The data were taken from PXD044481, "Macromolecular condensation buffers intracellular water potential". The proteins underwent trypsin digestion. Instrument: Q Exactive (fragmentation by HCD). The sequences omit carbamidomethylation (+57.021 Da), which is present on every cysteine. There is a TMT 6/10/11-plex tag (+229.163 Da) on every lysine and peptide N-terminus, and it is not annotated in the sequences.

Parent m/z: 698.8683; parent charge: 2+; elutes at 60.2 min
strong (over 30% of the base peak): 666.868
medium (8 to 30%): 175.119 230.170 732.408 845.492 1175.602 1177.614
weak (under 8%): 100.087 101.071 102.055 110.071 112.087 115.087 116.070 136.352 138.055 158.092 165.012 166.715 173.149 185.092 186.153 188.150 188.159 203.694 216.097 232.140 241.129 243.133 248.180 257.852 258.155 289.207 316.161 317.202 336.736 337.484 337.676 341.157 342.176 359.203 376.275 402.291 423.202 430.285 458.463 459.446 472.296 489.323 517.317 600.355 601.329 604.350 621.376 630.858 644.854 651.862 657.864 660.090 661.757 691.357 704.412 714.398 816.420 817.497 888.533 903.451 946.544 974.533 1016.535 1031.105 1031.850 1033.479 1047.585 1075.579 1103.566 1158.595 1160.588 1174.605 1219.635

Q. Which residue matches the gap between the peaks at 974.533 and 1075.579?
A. The gap equals 101.046 and corresponds to threonine (T), which has a residue mass of 101.048.

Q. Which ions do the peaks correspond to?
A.
175.12 y1
423.20 y3
317.20 b1
430.29 b2
517.32 b3
604.35 b4
732.41 b5
845.49 b6
974.53 b7
1075.58 b8
158.09 y1-17
258.16 y2-64
359.20 y3-64
601.33 y5-64
816.42 y7-64
903.45 y8-64
1016.54 y9-64
714.40 b5-18
289.21 a1
402.29 a2
489.32 a3
704.41 a5
817.50 a6
946.54 a7
1047.59 a8
666.87 precursor-64^2+
101.07 imm(Q)
102.06 imm(E)
112.09 imm(R-17)
230.17 whole tag

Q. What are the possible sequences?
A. SLSSQIETM(+15.99)R
Conf.: 99%

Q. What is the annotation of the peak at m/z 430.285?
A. m/z 430.285 is b2: the first 2 residues (SL), charge 1+.

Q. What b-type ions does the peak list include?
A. b1, b2, b3, b4, b5, b6, b7 and b8.

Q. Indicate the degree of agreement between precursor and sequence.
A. We calculate m/z 698.8688, so the error is -0.7 ppm.